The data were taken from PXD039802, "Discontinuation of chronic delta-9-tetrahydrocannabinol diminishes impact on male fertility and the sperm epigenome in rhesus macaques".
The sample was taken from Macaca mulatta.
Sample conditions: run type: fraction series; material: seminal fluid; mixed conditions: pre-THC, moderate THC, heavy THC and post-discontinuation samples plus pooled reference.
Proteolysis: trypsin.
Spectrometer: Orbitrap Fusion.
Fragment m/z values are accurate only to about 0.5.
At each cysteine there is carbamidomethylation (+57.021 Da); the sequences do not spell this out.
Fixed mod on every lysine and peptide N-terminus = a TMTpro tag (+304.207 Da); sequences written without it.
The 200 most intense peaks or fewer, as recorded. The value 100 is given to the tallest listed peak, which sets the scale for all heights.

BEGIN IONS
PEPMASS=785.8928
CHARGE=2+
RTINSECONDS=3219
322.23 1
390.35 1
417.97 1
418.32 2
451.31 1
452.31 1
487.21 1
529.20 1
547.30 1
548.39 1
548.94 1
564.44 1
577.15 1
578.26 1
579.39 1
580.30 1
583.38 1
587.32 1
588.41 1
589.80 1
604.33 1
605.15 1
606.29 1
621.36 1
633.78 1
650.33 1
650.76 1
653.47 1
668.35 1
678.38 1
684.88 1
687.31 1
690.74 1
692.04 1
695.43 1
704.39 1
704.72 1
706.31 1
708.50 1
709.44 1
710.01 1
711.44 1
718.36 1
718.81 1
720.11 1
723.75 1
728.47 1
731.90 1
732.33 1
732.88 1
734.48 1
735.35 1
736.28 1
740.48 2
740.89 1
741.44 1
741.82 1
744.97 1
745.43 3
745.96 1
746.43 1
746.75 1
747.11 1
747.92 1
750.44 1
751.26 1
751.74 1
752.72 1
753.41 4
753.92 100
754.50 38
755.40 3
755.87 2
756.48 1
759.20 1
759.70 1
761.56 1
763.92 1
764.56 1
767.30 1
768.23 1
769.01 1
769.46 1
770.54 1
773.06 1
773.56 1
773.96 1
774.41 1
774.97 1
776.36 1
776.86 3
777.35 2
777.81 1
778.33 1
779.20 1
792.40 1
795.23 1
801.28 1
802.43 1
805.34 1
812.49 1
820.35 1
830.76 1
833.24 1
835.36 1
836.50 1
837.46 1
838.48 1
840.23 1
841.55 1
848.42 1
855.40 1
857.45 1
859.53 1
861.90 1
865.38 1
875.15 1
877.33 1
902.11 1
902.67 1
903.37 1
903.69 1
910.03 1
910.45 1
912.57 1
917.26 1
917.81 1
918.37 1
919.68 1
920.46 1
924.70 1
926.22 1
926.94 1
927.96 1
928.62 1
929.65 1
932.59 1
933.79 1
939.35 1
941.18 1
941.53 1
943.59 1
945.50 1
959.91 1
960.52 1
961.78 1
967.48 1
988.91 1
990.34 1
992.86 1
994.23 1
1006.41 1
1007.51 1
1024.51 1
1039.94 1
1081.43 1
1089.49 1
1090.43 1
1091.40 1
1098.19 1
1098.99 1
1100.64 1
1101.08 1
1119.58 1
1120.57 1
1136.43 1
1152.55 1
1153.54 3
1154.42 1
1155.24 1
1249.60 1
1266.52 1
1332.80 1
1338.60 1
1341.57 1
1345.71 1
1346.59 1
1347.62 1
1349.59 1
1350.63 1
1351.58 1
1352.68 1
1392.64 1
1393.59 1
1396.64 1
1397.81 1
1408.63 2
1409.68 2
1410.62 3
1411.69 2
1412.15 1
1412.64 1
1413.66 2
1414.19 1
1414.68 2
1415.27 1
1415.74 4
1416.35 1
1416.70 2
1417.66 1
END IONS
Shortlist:
#1 LCQNM[Oxidation]GPGAFR (prob. 0.90)
Mods: oxidation on M5
Theoretical neutral mass: 1569.7717 Da
Mass error: -0.4 ppm
Matched intensity: 3%
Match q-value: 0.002
Precursor neutral mass: 1569.771 Da
Order not fixed by the main ion series: C2-R11
Assigned peaks: y10 at 1153.54, precursor-18^2+ at 776.86, y10 isotope at 1154.42